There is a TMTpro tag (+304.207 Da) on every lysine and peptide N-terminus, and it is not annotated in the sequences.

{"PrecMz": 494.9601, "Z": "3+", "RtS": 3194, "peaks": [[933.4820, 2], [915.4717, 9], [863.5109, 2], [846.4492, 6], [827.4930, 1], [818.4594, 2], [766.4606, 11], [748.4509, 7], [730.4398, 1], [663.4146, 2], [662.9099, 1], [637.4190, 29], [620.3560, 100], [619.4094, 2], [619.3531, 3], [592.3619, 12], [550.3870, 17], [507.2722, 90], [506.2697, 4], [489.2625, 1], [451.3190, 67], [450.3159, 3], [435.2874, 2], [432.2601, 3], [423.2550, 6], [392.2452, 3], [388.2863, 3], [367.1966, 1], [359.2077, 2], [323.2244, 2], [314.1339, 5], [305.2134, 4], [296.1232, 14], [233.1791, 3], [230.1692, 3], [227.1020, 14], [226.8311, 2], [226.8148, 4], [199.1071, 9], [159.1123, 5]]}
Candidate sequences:
- SDLPESVK 99%
Modified residues: only the fixed ones
Chemical formula: C53[13C]14H113N11[15N]4O21
Precursor mass error: -0.1 ppm
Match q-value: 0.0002
Measured neutral mass: 1481.858 Da
What each peak is: 199.1071 is PE-CO internal; 227.1020 is PE internal; 296.1232 is PES-H2O internal; 305.2134 is whole tag; 314.1339 is PES internal; 392.2452 is b1; 423.2550 is y5-H2O(2+); 432.2601 is y5(2+); 451.3190 is y1; 489.2625 is b2-H2O; 507.2722 is b2; 550.3870 is y2; 592.3619 is a3; 619.4094 is y3-H2O; 620.3560 is b3; 637.4190 is y3; 748.4509 is y4-H2O; 766.4606 is y4; 818.4594 is a5; 846.4492 is b5; 863.5109 is y5; 915.4717 is b6-H2O; 933.4820 is b6

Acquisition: Proteins were digested with trypsin. Run on Orbitrap Fusion Lumos.